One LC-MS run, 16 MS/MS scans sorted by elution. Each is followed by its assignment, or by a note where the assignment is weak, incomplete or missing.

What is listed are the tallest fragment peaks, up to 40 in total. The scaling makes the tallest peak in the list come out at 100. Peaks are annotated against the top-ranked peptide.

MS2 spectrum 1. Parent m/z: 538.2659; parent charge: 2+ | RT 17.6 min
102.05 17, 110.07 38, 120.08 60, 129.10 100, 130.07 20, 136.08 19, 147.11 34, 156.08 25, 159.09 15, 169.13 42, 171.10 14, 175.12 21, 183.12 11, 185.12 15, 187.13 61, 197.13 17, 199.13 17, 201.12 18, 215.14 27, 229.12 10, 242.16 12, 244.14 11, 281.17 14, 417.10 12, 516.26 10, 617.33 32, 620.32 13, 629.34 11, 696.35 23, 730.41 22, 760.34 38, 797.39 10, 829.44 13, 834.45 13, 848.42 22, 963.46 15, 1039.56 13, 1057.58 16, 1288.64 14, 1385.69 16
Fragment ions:
  516.26 y5
  760.34 y7
  215.14 b2
  696.35 y7-CH4SO
  797.39 y8-CH4SO
  197.13 b2-H2O
  110.07 H immonium
  120.08 F immonium
Suggested sequence: TITPM[Oxidation]GGFVH (55%) or TITP[Oxidation]MGGFVH (10%) or anything else (35%)
Positional isomers that this scan does not fully resolve.

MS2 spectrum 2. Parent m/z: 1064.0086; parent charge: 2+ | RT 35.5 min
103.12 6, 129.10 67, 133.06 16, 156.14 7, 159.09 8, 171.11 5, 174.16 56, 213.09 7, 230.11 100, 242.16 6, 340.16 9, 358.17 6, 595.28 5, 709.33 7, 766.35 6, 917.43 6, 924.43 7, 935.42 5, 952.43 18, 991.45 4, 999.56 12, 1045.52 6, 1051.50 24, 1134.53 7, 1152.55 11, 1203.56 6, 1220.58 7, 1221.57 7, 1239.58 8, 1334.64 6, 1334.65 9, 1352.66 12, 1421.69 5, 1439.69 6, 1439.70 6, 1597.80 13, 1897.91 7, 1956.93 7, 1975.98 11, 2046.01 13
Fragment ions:
  133.06 y1
  230.11 y2
  358.17 y3
  595.28 b6
  709.33 b7
  766.35 b8
  952.43 b9
  1051.50 b10
  1152.55 b11
  1239.58 b12
  1352.66 b13
  1439.69 b14
  1897.91 b19
  213.09 y2-NH3
  340.16 y3-H2O
  1134.53 b11-H2O
  1221.57 b12-H2O
  1334.65 b13-H2O
  1421.69 b14-H2O
  924.43 a9
Suggested sequence: GTLEGHNGWVTSLSTSAAQPN (99%)

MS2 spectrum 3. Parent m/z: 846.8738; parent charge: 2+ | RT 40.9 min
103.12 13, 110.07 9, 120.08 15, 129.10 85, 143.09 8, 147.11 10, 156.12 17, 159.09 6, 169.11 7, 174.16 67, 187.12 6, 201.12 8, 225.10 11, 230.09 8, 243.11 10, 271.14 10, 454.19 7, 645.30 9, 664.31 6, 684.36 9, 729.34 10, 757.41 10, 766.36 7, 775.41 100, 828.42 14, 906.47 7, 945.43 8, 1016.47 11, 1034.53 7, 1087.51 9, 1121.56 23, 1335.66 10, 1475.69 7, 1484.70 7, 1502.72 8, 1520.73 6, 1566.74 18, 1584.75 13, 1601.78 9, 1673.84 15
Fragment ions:
  243.11 y2
  645.30 y6
  945.43 y8
  1016.47 y9
  1087.51 y10
  225.10 y2-H2O
  110.07 H immonium
  120.08 F immonium
Suggested sequence: AANDSFAANWGVM[Oxidation]VSH (90%)

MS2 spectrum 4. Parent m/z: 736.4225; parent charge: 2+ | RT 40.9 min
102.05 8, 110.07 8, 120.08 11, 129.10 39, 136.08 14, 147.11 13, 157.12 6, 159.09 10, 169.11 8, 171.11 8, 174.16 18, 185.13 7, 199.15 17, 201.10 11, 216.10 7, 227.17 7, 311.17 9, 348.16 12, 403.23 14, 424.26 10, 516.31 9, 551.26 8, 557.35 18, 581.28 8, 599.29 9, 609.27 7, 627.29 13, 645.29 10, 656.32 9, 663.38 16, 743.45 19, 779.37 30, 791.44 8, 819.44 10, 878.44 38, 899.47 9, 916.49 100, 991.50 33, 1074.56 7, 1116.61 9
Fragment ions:
  819.44 y7
  916.49 y8
  1116.61 y10
  899.47 y8-NH3
  424.26 b4-H2O
  120.08 F immonium
Suggested sequence: LLQSLPPTFNVNK as its M+1 isotope (85%) or anything else (15%)

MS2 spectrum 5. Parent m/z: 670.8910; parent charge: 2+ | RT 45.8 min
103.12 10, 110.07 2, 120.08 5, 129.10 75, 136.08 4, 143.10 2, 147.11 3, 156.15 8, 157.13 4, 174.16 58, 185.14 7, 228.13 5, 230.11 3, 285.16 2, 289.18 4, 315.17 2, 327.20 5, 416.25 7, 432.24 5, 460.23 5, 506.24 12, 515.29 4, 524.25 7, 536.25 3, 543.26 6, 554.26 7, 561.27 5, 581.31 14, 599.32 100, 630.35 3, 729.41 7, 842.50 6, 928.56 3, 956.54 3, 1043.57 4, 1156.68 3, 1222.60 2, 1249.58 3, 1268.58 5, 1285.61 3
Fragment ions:
  416.25 y4
  630.35 y6
  729.41 y7
  842.50 y8
  956.54 y9
  1043.57 y10
  129.10 y1-H2O
Suggested sequence: IALSNIVDVPTAK (90%)

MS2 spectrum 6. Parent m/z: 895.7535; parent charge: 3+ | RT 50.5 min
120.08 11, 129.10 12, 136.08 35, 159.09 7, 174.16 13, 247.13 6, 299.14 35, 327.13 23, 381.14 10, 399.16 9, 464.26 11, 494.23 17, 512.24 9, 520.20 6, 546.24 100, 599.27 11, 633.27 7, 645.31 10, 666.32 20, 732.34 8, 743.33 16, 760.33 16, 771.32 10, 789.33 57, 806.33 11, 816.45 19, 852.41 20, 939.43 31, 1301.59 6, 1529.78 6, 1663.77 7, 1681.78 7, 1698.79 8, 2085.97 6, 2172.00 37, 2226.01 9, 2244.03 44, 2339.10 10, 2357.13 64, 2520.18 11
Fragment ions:
  464.26 y4
  666.32 y6
  852.41 y7
  939.43 y8
  1301.59 y11
  2085.97 y18
  2244.03 y20
  2357.13 y21
  2520.18 y22
  327.13 b2
  599.27 y10-NH3^2
  743.33 y13-H2O^2
  2226.01 y20-H2O
  2339.10 y21-H2O
  299.14 a2
  120.08 F immonium
  136.08 Y immonium
  159.09 W immonium
Suggested sequence: YYLASVRPETSDSQFSWSDFAAR as its M+2 isotope (90%)

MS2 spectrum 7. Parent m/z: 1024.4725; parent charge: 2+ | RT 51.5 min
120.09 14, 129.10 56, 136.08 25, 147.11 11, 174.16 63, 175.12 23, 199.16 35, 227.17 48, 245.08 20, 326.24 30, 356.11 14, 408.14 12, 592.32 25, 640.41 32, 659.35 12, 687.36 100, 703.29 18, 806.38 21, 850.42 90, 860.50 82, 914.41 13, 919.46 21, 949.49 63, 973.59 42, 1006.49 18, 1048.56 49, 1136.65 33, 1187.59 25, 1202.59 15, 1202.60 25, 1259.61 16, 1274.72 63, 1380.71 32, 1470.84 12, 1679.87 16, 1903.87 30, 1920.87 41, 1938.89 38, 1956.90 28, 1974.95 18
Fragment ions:
  640.41 y6
  860.50 y8
  973.59 y9
  1136.65 y10
  1380.71 y12
  356.11 b3-H2O
  136.08 Y immonium
Suggested sequence: EEDEYDEYIGYGPVLVR as its M+2 isotope (90%)

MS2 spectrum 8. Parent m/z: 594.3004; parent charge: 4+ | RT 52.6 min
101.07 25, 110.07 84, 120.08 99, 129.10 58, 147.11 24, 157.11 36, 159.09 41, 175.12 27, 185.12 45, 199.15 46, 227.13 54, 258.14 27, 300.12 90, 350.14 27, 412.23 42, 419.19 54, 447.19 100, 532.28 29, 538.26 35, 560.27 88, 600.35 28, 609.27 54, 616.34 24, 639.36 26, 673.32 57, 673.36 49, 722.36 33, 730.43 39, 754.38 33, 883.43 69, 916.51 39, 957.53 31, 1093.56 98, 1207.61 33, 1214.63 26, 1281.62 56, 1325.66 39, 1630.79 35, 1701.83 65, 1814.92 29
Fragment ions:
  147.11 y1
  412.23 y3
  639.36 y5
  754.38 y6
  883.43 y7
  1093.56 y9
  1207.61 y10
  1630.79 y14
  1701.83 y15
  1814.92 y16
  447.19 b4
  560.27 b5
  673.36 b6
  1281.62 b12
  419.19 a4
  532.28 a5
  350.14 int SDF
  101.07 Q immonium
  110.07 H immonium
  120.08 F immonium
Suggested sequence: PSDFILAAQSHNPIEDNLHQK (99%)

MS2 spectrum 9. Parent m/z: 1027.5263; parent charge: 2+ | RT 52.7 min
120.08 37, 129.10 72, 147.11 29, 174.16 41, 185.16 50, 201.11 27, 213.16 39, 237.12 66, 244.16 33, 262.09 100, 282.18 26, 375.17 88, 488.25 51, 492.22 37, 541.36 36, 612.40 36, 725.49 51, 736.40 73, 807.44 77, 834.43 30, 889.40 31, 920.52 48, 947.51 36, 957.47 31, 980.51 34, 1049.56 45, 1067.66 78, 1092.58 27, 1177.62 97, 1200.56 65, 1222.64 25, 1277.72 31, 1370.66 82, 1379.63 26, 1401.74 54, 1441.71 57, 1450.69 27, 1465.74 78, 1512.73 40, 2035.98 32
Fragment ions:
  147.11 y1
  957.47 y8
  1200.56 y10
  1370.66 y12
  1441.71 y13
  1512.73 y14
  213.16 b2
  282.18 b3-H2O
Suggested sequence: VLSLEAAGIDQTTYNSIMK (90%)

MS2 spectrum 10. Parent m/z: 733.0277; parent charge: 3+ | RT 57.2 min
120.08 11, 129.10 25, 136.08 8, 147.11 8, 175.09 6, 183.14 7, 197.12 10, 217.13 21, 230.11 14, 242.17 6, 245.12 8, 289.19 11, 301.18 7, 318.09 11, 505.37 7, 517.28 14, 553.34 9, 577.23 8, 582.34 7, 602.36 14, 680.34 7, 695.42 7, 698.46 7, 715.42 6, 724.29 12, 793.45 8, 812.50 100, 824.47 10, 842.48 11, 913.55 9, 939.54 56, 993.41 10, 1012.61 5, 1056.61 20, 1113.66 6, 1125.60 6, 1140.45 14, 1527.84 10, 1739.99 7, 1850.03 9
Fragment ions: -
Suggested sequence: no reliable match

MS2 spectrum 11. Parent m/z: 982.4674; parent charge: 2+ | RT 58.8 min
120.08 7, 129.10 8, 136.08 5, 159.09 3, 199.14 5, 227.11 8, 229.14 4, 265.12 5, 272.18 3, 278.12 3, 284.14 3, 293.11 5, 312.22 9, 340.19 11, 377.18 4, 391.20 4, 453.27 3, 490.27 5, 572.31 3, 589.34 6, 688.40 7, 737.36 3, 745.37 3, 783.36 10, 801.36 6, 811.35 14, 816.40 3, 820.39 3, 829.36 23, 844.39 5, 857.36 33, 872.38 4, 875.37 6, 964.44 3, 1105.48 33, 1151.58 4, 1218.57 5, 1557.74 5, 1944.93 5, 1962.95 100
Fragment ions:
  1105.48 y10
  1218.57 y11
  1557.74 y14
  293.11 b2
  745.37 b6
  265.12 a2
  1962.95 parent
  136.08 Y immonium
Suggested sequence: EYLPELLPGMNDEDLSK as its M+1 isotope (60%) or anything else (40%)

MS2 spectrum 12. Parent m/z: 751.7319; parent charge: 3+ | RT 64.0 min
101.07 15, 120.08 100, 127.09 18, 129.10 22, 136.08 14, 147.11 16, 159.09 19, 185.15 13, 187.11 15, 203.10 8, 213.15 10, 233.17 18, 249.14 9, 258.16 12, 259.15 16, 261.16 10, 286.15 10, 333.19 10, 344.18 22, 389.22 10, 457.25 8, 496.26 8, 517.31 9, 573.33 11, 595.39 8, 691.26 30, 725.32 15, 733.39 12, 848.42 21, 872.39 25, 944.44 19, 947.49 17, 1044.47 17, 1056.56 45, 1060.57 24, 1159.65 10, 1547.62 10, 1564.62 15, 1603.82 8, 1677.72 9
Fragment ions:
  573.33 y5
  1056.56 y9
  1603.82 y14
  261.16 b2
  389.22 b3
  233.17 a2
  101.07 Q immonium
  120.08 F immonium
Suggested sequence: FLQFIAFTDLPEEKPITDK as its M+1 isotope (85%) or anything else (15%)

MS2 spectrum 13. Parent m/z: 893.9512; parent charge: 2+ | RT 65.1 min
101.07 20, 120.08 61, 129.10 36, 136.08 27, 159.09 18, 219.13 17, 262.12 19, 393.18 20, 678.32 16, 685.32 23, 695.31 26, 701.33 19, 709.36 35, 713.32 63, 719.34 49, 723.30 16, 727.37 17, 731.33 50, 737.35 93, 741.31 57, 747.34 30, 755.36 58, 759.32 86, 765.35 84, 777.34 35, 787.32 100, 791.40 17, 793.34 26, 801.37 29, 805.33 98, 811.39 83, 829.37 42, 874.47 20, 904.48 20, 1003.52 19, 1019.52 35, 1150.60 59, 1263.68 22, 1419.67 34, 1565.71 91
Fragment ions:
  1003.52 y9
  1150.60 y10
  1263.68 y11
  393.18 b3
  101.07 Q immonium
  120.08 F immonium
  136.08 Y immonium
Suggested sequence: YTQMIFETIVDGEIK (70%) or anything else (30%)

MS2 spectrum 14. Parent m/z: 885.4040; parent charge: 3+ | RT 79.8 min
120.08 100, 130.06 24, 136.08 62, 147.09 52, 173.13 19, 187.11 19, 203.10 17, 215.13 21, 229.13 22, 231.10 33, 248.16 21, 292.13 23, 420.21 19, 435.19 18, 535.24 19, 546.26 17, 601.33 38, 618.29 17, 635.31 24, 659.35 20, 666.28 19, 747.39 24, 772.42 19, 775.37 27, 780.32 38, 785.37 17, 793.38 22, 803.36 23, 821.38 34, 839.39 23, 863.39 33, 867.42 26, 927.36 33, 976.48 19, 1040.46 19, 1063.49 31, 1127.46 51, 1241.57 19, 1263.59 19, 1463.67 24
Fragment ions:
  248.16 y2
  1241.57 y11
  231.10 b2
  635.31 b5
  1263.59 b11
  203.10 a2
  120.08 F immonium
  136.08 Y immonium
Suggested sequence: TEYQLLDIDDGFLSLM[Oxidation]TMDGETK as its M+3 isotope (15%) or TEYQLLDIDDGFLSLMTM[Oxidation]DGETK as its M+3 isotope (15%) or anything else (70%)
Positional isomers that this scan does not fully resolve.

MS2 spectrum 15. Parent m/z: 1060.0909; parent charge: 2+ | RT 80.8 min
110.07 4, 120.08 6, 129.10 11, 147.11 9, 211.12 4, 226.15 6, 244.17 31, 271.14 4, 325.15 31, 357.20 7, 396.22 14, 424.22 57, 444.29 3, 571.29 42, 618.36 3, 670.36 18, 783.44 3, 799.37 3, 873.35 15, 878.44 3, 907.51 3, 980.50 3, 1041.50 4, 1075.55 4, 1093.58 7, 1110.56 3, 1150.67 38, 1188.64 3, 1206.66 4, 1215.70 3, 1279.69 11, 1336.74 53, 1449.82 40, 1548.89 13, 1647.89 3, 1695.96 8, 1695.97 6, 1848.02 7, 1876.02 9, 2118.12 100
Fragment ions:
  244.17 y2
  444.29 y4
  1150.67 y10
  1336.74 y12
  1449.82 y13
  1548.89 y14
  1695.96 y15
  325.15 b3
  424.22 b4
  571.29 b5
  670.36 b6
  783.44 b7
  1279.69 b12
  1876.02 b17
  129.10 y1-H2O
  396.22 a4
  1848.02 a17
  120.08 F immonium
Suggested sequence: LNN[Ammonia-loss]VFVIGEPGRPWISLPK (35%) or LN[Ammonia-loss]NVFVIGEPGRPWISLPK (35%) or anything else (30%)
Positional isomers that this scan does not fully resolve.

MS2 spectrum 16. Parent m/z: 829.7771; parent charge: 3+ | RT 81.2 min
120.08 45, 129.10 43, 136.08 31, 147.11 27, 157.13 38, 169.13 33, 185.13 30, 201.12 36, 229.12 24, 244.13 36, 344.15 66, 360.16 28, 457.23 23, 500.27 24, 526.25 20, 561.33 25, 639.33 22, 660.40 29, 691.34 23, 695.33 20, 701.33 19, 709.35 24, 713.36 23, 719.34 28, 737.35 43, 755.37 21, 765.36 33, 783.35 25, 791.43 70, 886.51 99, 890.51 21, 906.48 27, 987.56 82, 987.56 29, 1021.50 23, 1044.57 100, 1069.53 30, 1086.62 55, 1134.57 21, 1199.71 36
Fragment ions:
  561.33 y5
  660.40 y6
  791.43 y7
  890.51 y8
  987.56 y9
  1044.57 y10
  201.12 b2
  1134.57 y23-NH3^2
Suggested sequence: SITDVVNIGIGGSDLGPVMVTEALK as its M+2 isotope (45%) or SITDVVN[Deamidated]IGIGGSDLGPVMVTEALK as its M+1 isotope (40%)
Deamidation and a 13C precursor both add about 1 Da.

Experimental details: Protein digestion was performed with trypsin.